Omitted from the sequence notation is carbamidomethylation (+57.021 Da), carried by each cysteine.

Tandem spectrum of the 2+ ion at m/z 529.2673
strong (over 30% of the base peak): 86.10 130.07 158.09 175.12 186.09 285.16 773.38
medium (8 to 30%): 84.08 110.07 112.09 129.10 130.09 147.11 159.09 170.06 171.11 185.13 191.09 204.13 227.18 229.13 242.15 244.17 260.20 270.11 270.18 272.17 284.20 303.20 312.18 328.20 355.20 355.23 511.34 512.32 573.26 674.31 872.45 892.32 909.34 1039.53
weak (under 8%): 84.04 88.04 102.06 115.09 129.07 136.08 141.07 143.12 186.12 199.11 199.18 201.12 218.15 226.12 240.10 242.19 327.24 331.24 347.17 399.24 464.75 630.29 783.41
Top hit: NAVVTPEGDR (confidence 0.99)
Formula: C43H72N14O17
Mass error: +0.1 ppm
Intensity explained: 36%
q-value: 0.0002
Protein: Lipase 3 (lip2, A0ABY3ZCD5)
Identified fragments:
* 175.12 = y1 +R
* 347.17 = y3 +GD
* 573.26 = y5 +PE
* 674.31 = y6 +T
* 773.38 = y7 +V
* 872.45 = y8 +V
* 186.09 = b2 +NA
* 285.16 = b3 +V
* 158.09 = a2
* 270.18 = int(AVV)
* 84.04 = imm. E-18
* 88.04 = imm. D
* 102.06 = imm. E
* 112.09 = imm. R-17

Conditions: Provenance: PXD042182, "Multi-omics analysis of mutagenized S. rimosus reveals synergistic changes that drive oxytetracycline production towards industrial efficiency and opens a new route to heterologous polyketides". Sample species: Streptomyces rimosus subsp. rimosus. Sample conditions: material: cells. Proteins were proteolysed with trypsin. MS/MS acquired on Q Exactive HF. Peaks come from MaxQuant's processed lists, in which most multiply charged fragments are given as 1+.